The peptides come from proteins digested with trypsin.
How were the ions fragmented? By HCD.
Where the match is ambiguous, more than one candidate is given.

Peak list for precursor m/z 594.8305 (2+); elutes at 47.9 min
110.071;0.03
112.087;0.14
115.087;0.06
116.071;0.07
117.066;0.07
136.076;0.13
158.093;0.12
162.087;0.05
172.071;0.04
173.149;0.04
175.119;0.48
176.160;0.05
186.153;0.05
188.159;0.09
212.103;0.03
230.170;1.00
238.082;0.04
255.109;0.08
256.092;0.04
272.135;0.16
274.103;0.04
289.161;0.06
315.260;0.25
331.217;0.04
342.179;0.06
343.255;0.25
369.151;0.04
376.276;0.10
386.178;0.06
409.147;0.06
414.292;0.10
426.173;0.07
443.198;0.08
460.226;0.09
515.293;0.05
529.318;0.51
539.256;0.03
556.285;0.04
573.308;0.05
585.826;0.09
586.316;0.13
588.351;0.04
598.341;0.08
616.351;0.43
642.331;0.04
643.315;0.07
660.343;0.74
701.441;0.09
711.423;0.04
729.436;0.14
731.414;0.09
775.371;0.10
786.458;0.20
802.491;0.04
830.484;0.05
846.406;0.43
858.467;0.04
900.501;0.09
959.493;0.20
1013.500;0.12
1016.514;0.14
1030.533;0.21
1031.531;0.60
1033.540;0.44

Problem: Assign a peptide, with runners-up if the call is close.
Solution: (tmt)-IADSIGNNR (99%)

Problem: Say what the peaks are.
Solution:
imm(R-NH3): 112.087
y(1)-NH3: 158.093
int. GN: 172.071
y(1): 175.119
tag ion: 230.170
int. ADS-H2O: 256.092
y(2)-NH3: 272.135
int. ADS: 274.103
y(2): 289.161
a(1): 315.260
b(1): 343.255
y(3)-NH3: 386.178
b(2): 414.292
y(4)-NH3: 443.198
y(4): 460.226
b(3): 529.318
y(5)-NH3: 556.285
y(5): 573.308
precursor-H2O²⁺: 585.826
precursor-NH3²⁺: 586.316
a(4): 588.351
b(4)-H2O: 598.341
b(4): 616.351
y(6)-H2O: 642.331
y(6)-NH3: 643.315
y(6): 660.343
a(5): 701.441
b(5)-H2O: 711.423
b(5): 729.436
y(7): 775.371
b(6): 786.458
y(8): 846.406
b(7): 900.501